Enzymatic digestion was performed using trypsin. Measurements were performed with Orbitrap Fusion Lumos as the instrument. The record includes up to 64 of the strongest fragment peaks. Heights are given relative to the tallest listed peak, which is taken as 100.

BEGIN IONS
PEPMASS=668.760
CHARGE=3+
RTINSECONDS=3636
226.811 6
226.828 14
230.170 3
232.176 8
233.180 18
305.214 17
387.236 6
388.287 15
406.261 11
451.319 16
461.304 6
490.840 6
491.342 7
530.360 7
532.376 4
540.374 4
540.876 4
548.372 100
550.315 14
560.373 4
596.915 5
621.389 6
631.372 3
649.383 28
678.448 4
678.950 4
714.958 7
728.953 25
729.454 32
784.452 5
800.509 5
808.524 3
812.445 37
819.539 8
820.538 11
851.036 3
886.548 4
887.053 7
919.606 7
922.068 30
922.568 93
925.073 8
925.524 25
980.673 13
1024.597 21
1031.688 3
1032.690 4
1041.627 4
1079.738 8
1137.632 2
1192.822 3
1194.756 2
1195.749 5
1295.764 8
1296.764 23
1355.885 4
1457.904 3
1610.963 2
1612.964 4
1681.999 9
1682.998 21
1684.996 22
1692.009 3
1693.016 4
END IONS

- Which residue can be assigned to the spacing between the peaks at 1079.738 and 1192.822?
  Peak-to-peak difference 113.084; matches leucine or isoleucine (L/I), residue mass 113.084.

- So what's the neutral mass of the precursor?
  Multiplying (m/z − 1.00728) by 3 gives a neutral mass of 2003.258 Da.

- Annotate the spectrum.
  451.319 = y(1) | 548.372 = y(2) | 980.673 = y(3) | 490.840 = y(3)++ | 1079.738 = y(4) | 540.374 = y(4)++ | 1192.822 = y(5) | 596.915 = y(5)++ | 1355.885 = y(6) | 678.448 = y(6)++ | 406.261 = b(1) | 550.315 = b(3) | 649.383 = b(4) | 812.445 = b(5) | 925.524 = b(6) | 1024.597 = b(7) | 728.953 = b(8)++ | 530.360 = y(2)-H2O | 631.372 = b(4)-H2O | 621.389 = a(4) | 784.452 = a(5) | 532.376 = internal VK[TMTpro] | 808.524 = internal YIVK[TMTpro] | 305.214 = whole tag | 491.342 = y(3)++ iso1 | 540.876 = y(4)++ iso1 | 678.950 = y(6)++ iso1 | 729.454 = b(8)++ iso1

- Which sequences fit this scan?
  - [TMTpro]-TGSVYIVK[TMTpro]PK[TMTpro] - near certain, 99%

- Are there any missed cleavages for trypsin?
  None.

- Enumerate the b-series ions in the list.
  b1, b3, b4, b5, b6, b7 and b8.

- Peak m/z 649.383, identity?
  You are looking at b(4) at m/z 649.383, which corresponds to the first 4 residues (TGSV), charge 1+.

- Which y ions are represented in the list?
  y1, y2, y3, y4, y5 and y6.